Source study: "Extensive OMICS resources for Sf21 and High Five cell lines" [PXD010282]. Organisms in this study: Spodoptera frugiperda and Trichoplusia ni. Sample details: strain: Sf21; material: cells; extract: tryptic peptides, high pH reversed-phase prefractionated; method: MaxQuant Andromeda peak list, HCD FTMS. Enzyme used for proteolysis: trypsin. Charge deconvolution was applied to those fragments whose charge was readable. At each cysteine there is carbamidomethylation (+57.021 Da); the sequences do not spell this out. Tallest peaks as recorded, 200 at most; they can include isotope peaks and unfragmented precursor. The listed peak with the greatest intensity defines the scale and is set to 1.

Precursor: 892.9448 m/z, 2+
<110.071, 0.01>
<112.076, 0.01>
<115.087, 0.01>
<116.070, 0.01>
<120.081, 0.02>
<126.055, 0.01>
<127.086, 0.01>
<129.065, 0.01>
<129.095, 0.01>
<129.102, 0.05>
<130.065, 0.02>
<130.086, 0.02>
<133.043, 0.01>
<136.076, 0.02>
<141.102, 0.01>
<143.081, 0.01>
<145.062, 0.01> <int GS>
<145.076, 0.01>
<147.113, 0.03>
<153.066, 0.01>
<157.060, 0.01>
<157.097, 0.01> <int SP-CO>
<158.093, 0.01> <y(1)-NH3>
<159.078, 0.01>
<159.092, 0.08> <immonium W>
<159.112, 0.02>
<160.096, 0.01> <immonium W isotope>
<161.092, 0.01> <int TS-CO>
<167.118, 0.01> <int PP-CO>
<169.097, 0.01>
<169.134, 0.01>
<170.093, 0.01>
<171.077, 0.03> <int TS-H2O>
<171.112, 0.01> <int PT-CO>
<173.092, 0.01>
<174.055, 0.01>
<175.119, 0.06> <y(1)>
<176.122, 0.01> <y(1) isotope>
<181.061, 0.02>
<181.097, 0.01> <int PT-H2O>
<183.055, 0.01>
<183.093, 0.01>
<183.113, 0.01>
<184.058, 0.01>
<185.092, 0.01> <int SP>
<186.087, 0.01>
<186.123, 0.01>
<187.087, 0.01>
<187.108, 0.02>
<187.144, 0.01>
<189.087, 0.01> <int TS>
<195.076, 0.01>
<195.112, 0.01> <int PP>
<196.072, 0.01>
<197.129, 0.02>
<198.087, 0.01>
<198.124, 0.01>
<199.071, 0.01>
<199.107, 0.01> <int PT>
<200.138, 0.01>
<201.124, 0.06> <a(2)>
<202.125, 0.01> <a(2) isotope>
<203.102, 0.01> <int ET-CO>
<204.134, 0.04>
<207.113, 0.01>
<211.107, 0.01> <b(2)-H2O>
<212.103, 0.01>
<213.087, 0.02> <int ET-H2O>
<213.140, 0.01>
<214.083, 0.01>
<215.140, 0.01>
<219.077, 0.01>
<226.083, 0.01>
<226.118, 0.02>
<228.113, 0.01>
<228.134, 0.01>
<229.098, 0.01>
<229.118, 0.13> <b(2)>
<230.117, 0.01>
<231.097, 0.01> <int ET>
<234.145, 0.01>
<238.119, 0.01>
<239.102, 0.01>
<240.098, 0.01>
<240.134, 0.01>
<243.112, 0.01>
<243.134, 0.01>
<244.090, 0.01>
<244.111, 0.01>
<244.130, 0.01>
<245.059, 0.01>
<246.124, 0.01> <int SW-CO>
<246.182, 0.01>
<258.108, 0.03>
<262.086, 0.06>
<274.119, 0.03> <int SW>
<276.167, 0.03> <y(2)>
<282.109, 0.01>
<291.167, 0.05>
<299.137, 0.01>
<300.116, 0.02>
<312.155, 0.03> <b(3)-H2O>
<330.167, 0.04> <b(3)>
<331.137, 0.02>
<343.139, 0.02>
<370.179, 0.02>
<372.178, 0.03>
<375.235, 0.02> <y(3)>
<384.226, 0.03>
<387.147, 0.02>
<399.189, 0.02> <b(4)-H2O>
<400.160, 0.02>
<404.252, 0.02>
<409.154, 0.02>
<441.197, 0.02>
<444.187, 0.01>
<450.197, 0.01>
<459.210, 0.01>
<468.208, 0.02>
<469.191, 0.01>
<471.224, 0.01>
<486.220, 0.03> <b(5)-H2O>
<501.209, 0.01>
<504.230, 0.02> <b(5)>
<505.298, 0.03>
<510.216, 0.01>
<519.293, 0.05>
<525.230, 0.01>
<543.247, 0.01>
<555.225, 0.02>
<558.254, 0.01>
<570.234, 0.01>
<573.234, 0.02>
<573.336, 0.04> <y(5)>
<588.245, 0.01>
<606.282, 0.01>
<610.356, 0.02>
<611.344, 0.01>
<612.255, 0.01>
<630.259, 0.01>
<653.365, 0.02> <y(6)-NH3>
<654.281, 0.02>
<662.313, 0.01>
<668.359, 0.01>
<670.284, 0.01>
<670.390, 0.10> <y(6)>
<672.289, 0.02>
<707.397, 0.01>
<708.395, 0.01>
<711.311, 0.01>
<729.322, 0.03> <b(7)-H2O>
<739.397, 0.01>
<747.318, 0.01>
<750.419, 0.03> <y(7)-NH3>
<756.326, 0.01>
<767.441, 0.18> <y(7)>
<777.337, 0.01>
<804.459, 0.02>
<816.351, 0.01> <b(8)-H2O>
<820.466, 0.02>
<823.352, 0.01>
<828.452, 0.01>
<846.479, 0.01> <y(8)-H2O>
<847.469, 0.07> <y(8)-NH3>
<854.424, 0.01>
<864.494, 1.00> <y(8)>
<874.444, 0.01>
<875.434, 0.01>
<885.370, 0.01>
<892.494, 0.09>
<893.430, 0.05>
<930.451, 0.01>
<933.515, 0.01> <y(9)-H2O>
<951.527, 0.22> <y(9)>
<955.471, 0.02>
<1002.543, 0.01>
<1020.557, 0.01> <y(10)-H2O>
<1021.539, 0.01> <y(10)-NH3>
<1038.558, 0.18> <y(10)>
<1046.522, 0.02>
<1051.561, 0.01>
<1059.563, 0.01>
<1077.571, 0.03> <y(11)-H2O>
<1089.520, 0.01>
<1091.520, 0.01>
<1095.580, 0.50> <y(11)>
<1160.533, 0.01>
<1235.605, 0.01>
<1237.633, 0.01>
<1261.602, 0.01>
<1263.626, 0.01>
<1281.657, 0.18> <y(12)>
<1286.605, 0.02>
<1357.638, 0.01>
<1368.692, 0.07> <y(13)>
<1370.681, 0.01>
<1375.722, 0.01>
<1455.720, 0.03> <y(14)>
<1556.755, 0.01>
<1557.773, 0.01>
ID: VETSSWGSSPPPPTVTR (99%)
Modifications: none; Chemical formula: C78H121N21O27; Calculated mass: 1783.8741 Da; Precursor mass error: +0.5 ppm; Intensity explained: 65%; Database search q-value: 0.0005; Measured neutral mass: 1783.875 Da; Order not shown by the fragments: V1-E2, P13-T14